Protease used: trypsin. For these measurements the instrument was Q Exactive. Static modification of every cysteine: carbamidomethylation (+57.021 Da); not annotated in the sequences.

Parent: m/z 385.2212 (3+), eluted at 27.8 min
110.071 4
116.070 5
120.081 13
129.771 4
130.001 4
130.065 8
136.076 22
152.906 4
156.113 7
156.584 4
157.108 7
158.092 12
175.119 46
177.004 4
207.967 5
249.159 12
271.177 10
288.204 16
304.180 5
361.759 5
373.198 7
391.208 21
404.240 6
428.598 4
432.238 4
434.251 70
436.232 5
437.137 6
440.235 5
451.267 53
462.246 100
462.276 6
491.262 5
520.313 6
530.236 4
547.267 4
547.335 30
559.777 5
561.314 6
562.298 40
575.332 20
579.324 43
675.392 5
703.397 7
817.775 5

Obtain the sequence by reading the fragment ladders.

The uncharged mass of the precursor at m/z 385.2212 (3+) is 1152.642 Da.

y ladder (C-terminus first), start = water + proton (19.018):
y1 175.119: +156.101 = R
y2 288.204: +113.085 = L/I
y3 451.267: +163.063 = Y
y4 579.324: +128.057 = Q
End of the y ladder to MH+: 574.33 = an unassigned stretch

b ladder from the N-terminus, baseline proton = 1.007:
b2 304.180: +303.173 = a gap (could be F + R, in either order)
b3 391.208: +87.028 = S
b4 462.246: +71.038 = A
b5 575.332: +113.086 = L/I
b6 703.397: +128.065 = Q
Gap between the last b ion and the whole peptide (MH+, less water): 432.24 = an unassigned stretch

The steps fix {303.173}SALQYLR, where a mass stands for residues that they leave open. Each L may be isoleucine.

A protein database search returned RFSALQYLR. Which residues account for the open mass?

303.173 = RF (calculated 303.170)
Total: 1152.640 Da calculated, 1152.642 Da from the precursor.

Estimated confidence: 99%
Fragment matches: F immonium (120.081); Y immonium (136.076); y1-H2O (157.108); y1-NH3 (158.092); y1 (175.119); y2-NH3 (271.177); y2 (288.204); b2 (304.180); b3-H2O (373.198); b3 (391.208); a4 (434.251); y3 (451.267); b4 (462.246); a5 (547.335); y4-H2O (561.314); y4-NH3 (562.298); b5 (575.332); y4 (579.324); y5-NH3 (675.392); b6 (703.397)